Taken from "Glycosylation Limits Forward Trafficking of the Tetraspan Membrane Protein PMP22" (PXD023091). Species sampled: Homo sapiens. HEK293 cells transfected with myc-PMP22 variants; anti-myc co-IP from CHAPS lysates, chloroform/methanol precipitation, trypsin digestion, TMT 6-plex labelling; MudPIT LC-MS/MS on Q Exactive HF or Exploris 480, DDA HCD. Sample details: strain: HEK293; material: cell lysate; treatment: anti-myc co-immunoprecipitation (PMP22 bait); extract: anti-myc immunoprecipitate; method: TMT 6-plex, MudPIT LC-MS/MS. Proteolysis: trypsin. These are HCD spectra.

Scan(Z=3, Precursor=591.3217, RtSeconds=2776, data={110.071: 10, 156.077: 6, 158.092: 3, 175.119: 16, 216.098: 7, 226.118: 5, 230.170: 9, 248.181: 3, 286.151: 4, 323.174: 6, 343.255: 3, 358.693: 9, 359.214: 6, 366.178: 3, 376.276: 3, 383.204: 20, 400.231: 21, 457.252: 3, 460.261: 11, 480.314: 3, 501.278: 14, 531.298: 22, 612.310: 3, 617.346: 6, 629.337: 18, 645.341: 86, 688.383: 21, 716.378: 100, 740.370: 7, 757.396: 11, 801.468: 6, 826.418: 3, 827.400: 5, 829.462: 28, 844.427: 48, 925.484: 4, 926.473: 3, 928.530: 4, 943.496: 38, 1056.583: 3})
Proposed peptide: [TMT6plex]-ETANAIVSQQTPQR
Confidence in the match: firm
Could also be: none in contention
PTMs: a TMT 6/10/11-plex tag on the N-terminus
Formula: C71[13C]4H127N22[15N]O26
Calculated monoisotopic mass: 1770.9427 Da
Cleavages seen: 12 of 13
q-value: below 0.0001
Observed mass: 1770.943 Da
Order not shown by the fragments: P12-Q13
Fragment assignments:
- 175.119: y1
- 400.231: y3
- 501.278: y4
- 629.337: y5
- 757.396: y6
- 844.427: y7
- 943.496: y8
- 1056.583: y9
- 359.214: b1
- 460.261: b2
- 531.298: b3
- 645.341: b4
- 716.378: b5
- 829.462: b6
- 928.530: b7
- 158.092: y1-NH3
- 286.151: y2-NH3
- 383.204: y3-NH3
- 612.310: y5-NH3
- 740.370: y6-NH3
- 826.418: y7-H2O
- 827.400: y7-NH3
- 925.484: y8-H2O
- 926.473: y8-NH3
- 617.346: a4
- 688.383: a5
- 801.468: a6
- 216.098: int(SQ)
- 226.118: int(PQ)
- 230.170: tag ion